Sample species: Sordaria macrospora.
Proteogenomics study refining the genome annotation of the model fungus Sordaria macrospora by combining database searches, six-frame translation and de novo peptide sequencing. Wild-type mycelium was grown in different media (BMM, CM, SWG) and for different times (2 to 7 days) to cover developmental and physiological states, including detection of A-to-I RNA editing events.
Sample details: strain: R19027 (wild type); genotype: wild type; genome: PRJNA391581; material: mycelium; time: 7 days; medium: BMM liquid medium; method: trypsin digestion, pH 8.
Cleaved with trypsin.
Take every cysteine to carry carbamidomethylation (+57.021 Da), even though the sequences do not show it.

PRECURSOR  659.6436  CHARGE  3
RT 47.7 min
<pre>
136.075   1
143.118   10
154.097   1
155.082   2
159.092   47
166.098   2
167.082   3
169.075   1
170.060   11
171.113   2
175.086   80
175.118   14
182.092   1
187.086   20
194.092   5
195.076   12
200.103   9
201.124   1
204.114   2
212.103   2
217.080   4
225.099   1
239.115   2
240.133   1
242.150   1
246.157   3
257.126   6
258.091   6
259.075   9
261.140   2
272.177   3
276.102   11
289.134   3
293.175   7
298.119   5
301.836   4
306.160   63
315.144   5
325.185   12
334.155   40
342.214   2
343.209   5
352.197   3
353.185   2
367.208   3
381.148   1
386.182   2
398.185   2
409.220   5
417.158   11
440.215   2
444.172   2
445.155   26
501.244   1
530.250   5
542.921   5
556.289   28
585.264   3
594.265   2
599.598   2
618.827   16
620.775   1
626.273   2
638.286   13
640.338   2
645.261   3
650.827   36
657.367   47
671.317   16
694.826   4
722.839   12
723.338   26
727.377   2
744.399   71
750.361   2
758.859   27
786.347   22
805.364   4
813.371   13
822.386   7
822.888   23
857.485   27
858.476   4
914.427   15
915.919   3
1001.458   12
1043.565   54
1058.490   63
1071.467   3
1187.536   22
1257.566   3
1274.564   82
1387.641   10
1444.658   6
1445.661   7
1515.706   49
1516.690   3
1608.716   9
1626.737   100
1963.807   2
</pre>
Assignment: FWQAGISEGSKDDFYAR (near certain)
Monoisotopic mass: 1975.9064 Da
Cleavages seen: 15 of 16
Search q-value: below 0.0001
Species: Sordaria macrospora
Precursor neutral mass: 1975.909 Da
Stretches of unproven order: F1-W2
Peaks accounted for:
m/z 136.075: imm. Y
m/z 143.118: int GI-CO
m/z 159.092: imm. W
m/z 171.113: int GI
m/z 175.118: y1+
m/z 200.103: int QA
m/z 201.124: int IS
m/z 217.080: int SE
m/z 242.150: int AGI
m/z 246.157: y2+
m/z 257.126: int QAG
m/z 306.160: a2+
m/z 315.144: int WQ
m/z 334.155: b2+
m/z 386.182: int WQA
m/z 409.220: y3+
m/z 501.244: y8++
m/z 556.289: y4+
m/z 585.264: y10-H2O++
m/z 594.265: y10++
m/z 671.317: y5+
m/z 722.839: y13++
m/z 786.347: y6+
m/z 813.371: y15-H2O++
m/z 822.386: y15++
m/z 914.427: y7+
m/z 1001.458: y8+
m/z 1058.490: y9+
m/z 1187.536: y10+
m/z 1274.564: y11+
m/z 1387.641: y12+
m/z 1444.658: y13+
m/z 1445.661: y13+ M+1
m/z 1515.706: y14+
m/z 1626.737: y15-NH3+
Further peaks fit a co-eluting peptide: QM[Oxidation]WLSPNGTIR, charge 2, m/z 659.83; its peaks: b2+ 276.102, y6+ 657.367, y7+ 744.399, y8+ 857.485, y9+ 1043.565